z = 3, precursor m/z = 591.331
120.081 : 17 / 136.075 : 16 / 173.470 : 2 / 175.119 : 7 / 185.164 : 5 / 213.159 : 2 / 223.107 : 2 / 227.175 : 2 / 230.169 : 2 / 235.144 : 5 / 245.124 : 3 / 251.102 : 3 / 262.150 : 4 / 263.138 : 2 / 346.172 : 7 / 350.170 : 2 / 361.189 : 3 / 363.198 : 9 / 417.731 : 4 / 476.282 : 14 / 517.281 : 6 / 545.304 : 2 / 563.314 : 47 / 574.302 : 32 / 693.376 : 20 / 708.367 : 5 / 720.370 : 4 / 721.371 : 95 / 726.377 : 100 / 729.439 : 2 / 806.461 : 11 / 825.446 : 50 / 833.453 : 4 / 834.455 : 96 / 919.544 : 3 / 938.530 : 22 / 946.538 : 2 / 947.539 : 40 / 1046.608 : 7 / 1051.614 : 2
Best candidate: (+229.16)-TGEGFLLVYSITSR [0.99]
Modifications: a TMT 6/10/11-plex tag on the N-terminus
Molecular formula: C78[13C]4H131N18[15N]O24
Calculated monoisotopic mass: 1770.9719 Da
Matched intensity: 97%
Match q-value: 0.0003
Protein: Ras-like protein (CTHT_0039070, G0S3W0)
Residues: 79-92
Taxon: Chaetomium thermophilum
Order not shown by the fragments: T1-E3
Ions assigned: [(175.119, "y1"), (262.150, "y2"), (363.198, "y3"), (476.282, "y4"), (563.314, "y5"), (726.377, "y6"), (825.446, "y7"), (938.530, "y8"), (1051.614, "y9"), (517.281, "b3"), (574.302, "b4"), (721.371, "b5"), (834.455, "b6"), (947.539, "b7"), (1046.608, "b8"), (245.124, "y2-NH3"), (346.172, "y3-NH3"), (545.304, "y5-H2O"), (708.367, "y6-H2O"), (693.376, "a5"), (806.461, "a6"), (919.544, "a7"), (185.164, "int(LV-CO)"), (213.159, "int(LV)"), (223.107, "int(YS-CO)"), (227.175, "int(LL)"), (235.144, "int(VY-CO)"), (251.102, "int(YS)"), (263.138, "int(VY)"), (350.170, "int(VYS)"), (120.081, "immonium F"), (136.075, "immonium Y"), (230.169, "whole tag")]

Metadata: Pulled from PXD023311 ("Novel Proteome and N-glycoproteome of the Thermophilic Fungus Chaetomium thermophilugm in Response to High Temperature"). The sample derives from Thermochaetoides thermophila. Recorded for this sample: strain: CGMCC 3.17990; material: mycelium; medium: CCM medium; time: 3 days growth; temperature: 30, 50 and 55 °C mixed in one TMT set; fraction: 6. Digestion protease: trypsin. Spectra from Q Exactive Plus, fragmentation method HCD.